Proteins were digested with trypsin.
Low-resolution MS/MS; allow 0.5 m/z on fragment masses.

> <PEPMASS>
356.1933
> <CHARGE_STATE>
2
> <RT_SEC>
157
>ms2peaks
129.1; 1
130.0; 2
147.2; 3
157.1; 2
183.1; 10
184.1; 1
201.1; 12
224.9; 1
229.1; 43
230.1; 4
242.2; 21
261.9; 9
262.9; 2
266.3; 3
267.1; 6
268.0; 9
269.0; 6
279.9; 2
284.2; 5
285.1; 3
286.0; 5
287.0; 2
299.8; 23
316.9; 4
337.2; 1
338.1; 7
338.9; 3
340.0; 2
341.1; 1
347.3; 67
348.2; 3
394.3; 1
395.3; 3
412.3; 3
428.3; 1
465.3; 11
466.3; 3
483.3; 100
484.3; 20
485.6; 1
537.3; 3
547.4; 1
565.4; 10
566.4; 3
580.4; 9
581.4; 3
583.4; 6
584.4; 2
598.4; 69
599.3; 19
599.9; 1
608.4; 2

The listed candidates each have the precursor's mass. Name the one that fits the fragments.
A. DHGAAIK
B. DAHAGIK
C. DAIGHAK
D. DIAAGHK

Selected: D, DIAAGHK.

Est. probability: 0.95
Matched peaks: {"y1": 147.2, "a2": 201.1, "b2": 229.1, "y5(2+)": 242.2, "y2-17": 267.1, "y2": 284.2, "precursor-18(2+)": 347.3, "y4": 412.3, "y5": 483.3, "y5+i": 484.3, "b6": 565.4, "b6+i": 566.4}